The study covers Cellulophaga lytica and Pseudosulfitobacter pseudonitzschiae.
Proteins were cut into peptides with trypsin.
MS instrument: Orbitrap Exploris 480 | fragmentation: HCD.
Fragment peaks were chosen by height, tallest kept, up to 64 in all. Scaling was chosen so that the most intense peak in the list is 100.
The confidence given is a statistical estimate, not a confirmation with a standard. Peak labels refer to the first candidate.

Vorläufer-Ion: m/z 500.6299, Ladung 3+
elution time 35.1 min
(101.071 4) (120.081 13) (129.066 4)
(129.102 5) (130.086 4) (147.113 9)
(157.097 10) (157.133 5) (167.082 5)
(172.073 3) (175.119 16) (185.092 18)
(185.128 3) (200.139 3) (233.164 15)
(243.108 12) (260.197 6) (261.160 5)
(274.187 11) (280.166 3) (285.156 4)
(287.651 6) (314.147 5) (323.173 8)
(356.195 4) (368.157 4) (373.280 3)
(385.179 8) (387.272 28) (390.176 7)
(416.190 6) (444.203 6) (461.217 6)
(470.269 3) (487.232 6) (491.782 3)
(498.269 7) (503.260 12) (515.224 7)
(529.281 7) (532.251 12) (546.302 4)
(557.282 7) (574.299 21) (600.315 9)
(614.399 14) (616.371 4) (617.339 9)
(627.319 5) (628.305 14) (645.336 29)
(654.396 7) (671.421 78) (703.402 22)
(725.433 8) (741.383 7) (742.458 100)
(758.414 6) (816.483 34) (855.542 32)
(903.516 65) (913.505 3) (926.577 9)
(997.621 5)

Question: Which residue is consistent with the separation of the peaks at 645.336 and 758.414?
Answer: The difference is 113.078, which corresponds to leucine or isoleucine (L/I), residue mass 113.084.

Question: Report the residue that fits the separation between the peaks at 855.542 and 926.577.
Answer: The difference is 71.035, which corresponds to alanine (A), residue mass 71.037.

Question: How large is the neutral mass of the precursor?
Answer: 1498.868 Da. Working: subtract the proton mass 1.00728 from the m/z, then multiply by 3.

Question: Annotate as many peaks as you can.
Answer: {"175.119": "y1 +R", "274.187": "y2 +V", "387.272": "y3 +L", "614.399": "y5 +NI", "671.421": "y6 +G", "742.458": "y7 +A", "855.542": "y8 +I", "926.577": "y9 +A", "997.621": "y10 +A", "261.160": "b2 +IF", "503.260": "b5 +GGQ", "574.299": "b6 +A", "645.336": "b7 +A", "758.414": "b8 +I", "654.396": "y6-NH3", "725.433": "y7-NH3", "628.305": "b7-NH3", "233.164": "a2", "546.302": "a6", "617.339": "a7", "129.066": "int AG", "157.133": "int AI-CO", "172.073": "int GN", "185.128": "int AI", "243.108": "int GGQ", "285.156": "int GNI", "314.147": "int GGQA", "356.195": "int IAGN", "390.176": "int FGGQ", "101.071": "immonium Q", "120.081": "immonium F"}

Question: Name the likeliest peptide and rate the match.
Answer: IFGGQAAIAGNILVR (confident)

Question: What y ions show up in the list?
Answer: y1, y2, y3, y5, y6, y7, y8, y9 and y10.